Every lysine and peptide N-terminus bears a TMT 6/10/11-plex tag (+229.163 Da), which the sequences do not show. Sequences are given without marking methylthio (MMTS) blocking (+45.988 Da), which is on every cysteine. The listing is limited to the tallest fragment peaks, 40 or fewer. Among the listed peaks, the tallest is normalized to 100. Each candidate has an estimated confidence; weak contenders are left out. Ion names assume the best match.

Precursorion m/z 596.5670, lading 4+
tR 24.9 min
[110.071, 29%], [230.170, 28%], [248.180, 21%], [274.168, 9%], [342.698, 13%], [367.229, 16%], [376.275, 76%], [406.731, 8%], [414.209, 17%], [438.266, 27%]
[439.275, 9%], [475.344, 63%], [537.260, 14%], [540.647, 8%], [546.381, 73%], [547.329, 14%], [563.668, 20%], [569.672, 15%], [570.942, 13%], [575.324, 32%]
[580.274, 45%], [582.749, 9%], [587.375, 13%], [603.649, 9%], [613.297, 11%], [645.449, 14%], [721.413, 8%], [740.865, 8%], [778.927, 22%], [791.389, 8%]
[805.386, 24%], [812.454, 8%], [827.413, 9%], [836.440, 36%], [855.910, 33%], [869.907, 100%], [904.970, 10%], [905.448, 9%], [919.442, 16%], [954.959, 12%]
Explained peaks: 110.071 imm. H; 230.170 intact tag; 367.229 b1; 376.275 y1; 414.209 b5^2+; 438.266 b2; 475.344 y2; 537.260 b12^3+; 546.381 y3; 547.329 a3; 575.324 b3; 580.274 b13^3+; 603.649 y14^3+; 613.297 b14^3+; 645.449 y4; 740.865 b11^2+; 778.927 y12^2+; 805.386 b12^2+; 827.413 b5; 836.440 y13^2+; 869.907 b13^2+; 904.970 y14^2+; 919.442 b14^2+; 954.959 b15^2+
Peptide: HAHHDLGRES(-h2o)EEEVAVK
Reliability: possible
Could also be: HAHHDLGRE(-h2o)SEEEVAVK (unlikely); HAHHDLGRESE(-h2o)EEVAVK (unlikely)
Localization is not certain.
Protein: Histidine rich calcium binding protein (Hrc, G5E8J6) | Location: 412-428 | Species: Mus musculus

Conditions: The sample was obtained from Mus musculus. The sample: strain: C57BL/6J; material: quadriceps muscle; extract: TiO2 phosphopeptide enrichment (acetyl-lysine flow-through); sex: female; mixed groups: young, aged, aged + Corylin, pooled reference. Proteolytic enzyme: trypsin. For these measurements the instrument was Orbitrap Fusion Lumos.